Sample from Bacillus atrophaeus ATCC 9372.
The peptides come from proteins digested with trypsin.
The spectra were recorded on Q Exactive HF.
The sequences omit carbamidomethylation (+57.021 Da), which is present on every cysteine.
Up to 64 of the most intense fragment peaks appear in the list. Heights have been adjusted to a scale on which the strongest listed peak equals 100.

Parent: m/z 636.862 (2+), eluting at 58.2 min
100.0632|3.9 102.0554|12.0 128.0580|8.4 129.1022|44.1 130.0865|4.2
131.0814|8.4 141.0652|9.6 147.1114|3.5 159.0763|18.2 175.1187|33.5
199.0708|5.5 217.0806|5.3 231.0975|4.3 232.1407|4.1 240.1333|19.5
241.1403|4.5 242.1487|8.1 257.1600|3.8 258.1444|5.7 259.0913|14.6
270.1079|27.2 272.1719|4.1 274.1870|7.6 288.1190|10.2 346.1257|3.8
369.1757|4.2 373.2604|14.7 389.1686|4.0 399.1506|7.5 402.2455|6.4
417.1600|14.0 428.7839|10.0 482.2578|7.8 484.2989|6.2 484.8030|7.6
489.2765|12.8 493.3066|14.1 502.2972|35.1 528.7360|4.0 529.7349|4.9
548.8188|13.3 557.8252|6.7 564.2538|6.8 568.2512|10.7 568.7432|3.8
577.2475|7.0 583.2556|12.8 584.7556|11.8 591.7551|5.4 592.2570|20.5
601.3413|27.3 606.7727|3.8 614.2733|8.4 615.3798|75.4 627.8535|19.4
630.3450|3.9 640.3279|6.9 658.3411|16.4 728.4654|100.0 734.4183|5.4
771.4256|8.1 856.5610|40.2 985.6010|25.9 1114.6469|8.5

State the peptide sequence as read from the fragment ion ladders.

The precursor has m/z 636.862 and charge 2+, which gives a neutral mass of 1271.709 Da.

y ions in order from the C-terminus, measured from water plus a proton (19.018):
y1 175.1187: +156.1009 = R
y2 274.1870: +99.0683 = V
y4 502.2972: +228.1102 = possibly D + L/I, or E + V, or M + P (order not shown)
y5 615.3798: +113.0826 = L/I
y6 728.4654: +113.0856 = L/I
y7 856.5610: +128.0956 = K
y8 985.6010: +129.0400 = E
y9 1114.6469: +129.0459 = E
Gap from the last y ion to MH+: 158.07 = possibly A + S, or G + T (order not shown)

Reading from the N-terminal end, the b series starts at a proton (1.007):
b2 159.0763: +158.0690 = possibly A + S, or G + T (order not shown)
b3 288.1190: +129.0427 = E
b4 417.1600: +129.0410 = E
b6 658.3411: +241.1811 = possibly K + L/I (order not shown)
b7 771.4256: +113.0845 = L/I

Reading, N- to C-terminus: <gap 158.0690>EEKLL<gap 228.1102>VR (unresolved stretches are given as masses). Mass does not tell L from I, so L stands for either.

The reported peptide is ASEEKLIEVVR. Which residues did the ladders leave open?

AS weighs 158.069, for the gap of 158.0690.
EV weighs 228.111, for the gap of 228.1102.
Whole peptide: calculated 1271.709 Da, measured 1271.709.

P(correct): 99%
Peak identities: 728.4654 = y6; 615.3798 = y5; 856.5610 = y7; 502.2972 = y4; 175.1187 = y1; 601.3413 = y10 2+; 270.1079 = b3-H2O; 985.6010 = y8; 240.1333 = int EK-H2O; 627.8535 = parent-H2O 2+; 159.0763 = b2; 658.3411 = b6; 259.0913 = int EE; 493.3066 = y8 2+; 417.1600 = b4; 548.8188 = y9-H2O 2+; 102.0554 = Imm-E; 288.1190 = b3; 428.7839 = y7 2+; 141.0652 = b2-H2O; 1114.6469 = y9; 131.0814 = a2; 771.4256 = b7; 484.8030 = y8-H2O 2+ isotope; 274.1870 = y2; 399.1506 = b4-H2O; 640.3279 = b6-H2O; 557.8252 = y9 2+; 484.2989 = y8-H2O 2+; 258.1444 = int EK; 199.0708 = int SE-H2O; 217.0806 = int SE; 231.0975 = int EE-CO; 389.1686 = a4; 630.3450 = a6; 346.1257 = int SEE; 257.1600 = y2-NH3